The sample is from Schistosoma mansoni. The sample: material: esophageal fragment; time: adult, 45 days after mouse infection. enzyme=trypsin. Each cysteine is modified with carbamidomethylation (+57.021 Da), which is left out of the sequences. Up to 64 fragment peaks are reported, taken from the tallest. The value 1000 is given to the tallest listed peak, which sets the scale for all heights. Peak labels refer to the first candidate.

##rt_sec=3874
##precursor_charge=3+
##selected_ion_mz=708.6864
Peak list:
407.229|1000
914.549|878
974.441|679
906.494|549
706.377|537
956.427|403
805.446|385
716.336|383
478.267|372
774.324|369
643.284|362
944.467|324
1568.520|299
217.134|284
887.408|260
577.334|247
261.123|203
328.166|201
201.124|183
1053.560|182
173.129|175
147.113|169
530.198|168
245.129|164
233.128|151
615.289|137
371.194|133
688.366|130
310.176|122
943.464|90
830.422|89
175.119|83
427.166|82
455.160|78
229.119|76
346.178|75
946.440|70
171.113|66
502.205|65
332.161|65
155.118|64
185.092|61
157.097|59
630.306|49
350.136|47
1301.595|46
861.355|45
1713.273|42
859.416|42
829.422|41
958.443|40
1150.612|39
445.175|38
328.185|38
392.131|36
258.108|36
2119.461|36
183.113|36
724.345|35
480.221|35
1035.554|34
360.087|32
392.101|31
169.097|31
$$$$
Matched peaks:
147.113: y1
310.176: y2
407.229: y3
478.267: y4
577.334: y5
706.377: y6
805.446: y7
906.494: y8
1053.560: y9
1150.612: y10
530.198: b5
643.284: b6
774.324: b7
887.408: b8
974.441: b9
859.416: b16^2
688.366: y6-H2O
1035.554: y9-H2O
956.427: b9-H2O
1301.595: b12-H2O
502.205: a5
615.289: a6
946.440: a9
157.097: internal-SP-CO
169.097: internal-AP
171.113: internal-VA
173.129: internal-LS-CO
183.113: internal-LS-H2O
185.092: internal-SP
201.124: internal-LS
217.134: internal-PF-CO
229.119: internal-VE
233.128: internal-PY-CO
245.129: internal-PF
261.123: internal-PY
328.166: internal-PFT-H2O
328.185: internal-VEV
332.161: internal-MLS
346.178: internal-PFT
Peptide candidates: {"YGGDHIMLSPFTVEVAPYK": "99%"}
Calculated mass: 2123.0398 Da
Precursor error: -1.1 ppm
Explained intensity: 73%
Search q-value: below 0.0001
Observed mass: 2123.037 Da